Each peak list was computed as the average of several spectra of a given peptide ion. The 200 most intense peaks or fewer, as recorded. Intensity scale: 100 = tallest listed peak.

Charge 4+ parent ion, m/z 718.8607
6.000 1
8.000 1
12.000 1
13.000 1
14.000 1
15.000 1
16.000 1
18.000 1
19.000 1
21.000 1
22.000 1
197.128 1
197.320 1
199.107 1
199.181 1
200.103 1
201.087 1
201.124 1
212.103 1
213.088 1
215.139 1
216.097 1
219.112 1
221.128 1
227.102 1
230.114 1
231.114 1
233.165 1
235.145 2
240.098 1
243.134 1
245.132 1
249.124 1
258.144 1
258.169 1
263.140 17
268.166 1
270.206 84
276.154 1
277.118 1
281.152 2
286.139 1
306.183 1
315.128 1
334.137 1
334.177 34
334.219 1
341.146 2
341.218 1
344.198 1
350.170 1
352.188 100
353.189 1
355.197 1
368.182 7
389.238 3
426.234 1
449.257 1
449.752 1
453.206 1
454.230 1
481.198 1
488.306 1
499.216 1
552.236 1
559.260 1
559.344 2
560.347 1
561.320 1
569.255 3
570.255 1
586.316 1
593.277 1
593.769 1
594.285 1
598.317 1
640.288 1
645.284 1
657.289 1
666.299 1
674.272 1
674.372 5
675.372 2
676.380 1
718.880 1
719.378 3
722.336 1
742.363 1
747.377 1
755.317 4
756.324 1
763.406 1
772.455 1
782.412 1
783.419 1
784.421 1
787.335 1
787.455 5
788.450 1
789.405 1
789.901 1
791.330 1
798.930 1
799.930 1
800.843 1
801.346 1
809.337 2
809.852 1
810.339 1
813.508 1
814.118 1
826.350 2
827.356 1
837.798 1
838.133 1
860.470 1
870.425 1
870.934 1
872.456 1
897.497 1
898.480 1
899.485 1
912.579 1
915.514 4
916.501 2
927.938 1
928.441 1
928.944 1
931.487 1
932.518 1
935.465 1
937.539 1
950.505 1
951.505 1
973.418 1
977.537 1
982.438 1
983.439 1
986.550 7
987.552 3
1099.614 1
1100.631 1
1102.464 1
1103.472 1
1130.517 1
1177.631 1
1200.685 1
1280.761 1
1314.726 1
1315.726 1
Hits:
1) GVPENLDADAFEQTANTLAQIDAVLEK [0.90]
Formula: C124H198N32O46
Backbone bonds with an ion: 12 of 26
Taxon: Escherichia coli
Peaks accounted for:
- y9, 986.550
- y6, 674.372
- y7, 787.455
- y8, 915.514
- y9 iso1, 987.552
- y3, 389.238
- y5, 559.344
- y6 iso1, 675.372
- y7 iso1, 788.450
- y8-NH3, 898.480
- y4, 488.306
- y2, 276.154
- y8-NH3 iso1, 899.485
- b10 iso1, 983.439
- y8-H2O^2, 449.257
- y11, 1200.685
- y12, 1314.726
- y2-H2O, 258.144
- b10, 982.438
- y8-H2O, 897.497
- y16^2, 872.456
- y15-H2O^2, 798.930
- y8-NH3^2, 449.752
- y5 iso1, 560.347
- y12 iso1, 1315.726
- y6 iso2, 676.380

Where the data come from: Species: Escherichia coli. Fragmented by HCD.